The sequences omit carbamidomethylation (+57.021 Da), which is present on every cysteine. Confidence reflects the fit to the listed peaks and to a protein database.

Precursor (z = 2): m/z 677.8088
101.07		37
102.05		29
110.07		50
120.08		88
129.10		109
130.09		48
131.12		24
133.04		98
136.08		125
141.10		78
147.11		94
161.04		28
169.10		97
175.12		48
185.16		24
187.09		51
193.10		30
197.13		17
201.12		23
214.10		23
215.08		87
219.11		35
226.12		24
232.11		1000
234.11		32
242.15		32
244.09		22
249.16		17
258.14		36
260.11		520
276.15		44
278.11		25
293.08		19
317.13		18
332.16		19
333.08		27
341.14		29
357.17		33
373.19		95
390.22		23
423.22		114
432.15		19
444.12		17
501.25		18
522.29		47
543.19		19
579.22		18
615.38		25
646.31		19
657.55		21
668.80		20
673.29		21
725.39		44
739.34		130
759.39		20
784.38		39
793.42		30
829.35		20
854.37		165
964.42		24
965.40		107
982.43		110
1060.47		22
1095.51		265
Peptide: CVLQDGCVFEK
Assignment confidence: very strong
Modified residues: only the fixed ones; Chemical formula: C57H91N15O19S2; Calculated mass: 1353.6057 Da; Precursor error: -2.0 ppm; Explained intensity: 73%; Backbone bonds with an ion: 9 of 10; From protein: Oxygen-dependent coproporphyrinogen-III oxidase, mitochondrial (CPOX, P36551); Order taken from the database: C1-V2
Matched peaks: a2 at 232.11, b2 at 260.11, y9 at 1095.51, y7 at 854.37, y6 at 739.34, y3 at 423.22, y8 at 982.43, y1-18 at 129.10, y8-17 at 965.40, a1 at 133.04, b3 at 373.19, y1 at 147.11, imm. F at 120.08, y1-17 at 130.09, y4 at 522.29, y2 at 276.15, imm. Q at 101.07, y2-18 at 258.14, internal-LQD at 357.17, internal-LQ at 242.15, imm. E at 102.05, internal-DGC at 333.08, y8-18 at 964.42, internal-QD at 244.09, b6 at 673.29, p-18^2 at 668.80, internal-DGCV at 432.15, internal-GCV at 317.13, b4 at 501.25

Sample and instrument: The specimen is from Homo sapiens. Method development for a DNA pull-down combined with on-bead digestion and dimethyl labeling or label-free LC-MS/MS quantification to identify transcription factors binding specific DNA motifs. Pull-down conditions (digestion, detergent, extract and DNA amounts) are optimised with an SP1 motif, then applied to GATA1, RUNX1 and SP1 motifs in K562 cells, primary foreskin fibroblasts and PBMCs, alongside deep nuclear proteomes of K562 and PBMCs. Experimental condition: strain: K562; treatment: none (nuclear proteome); extract: nuclear extract, FASP digest; method: label-free, UPS2 spike-in. Fragmentation mode: HCD.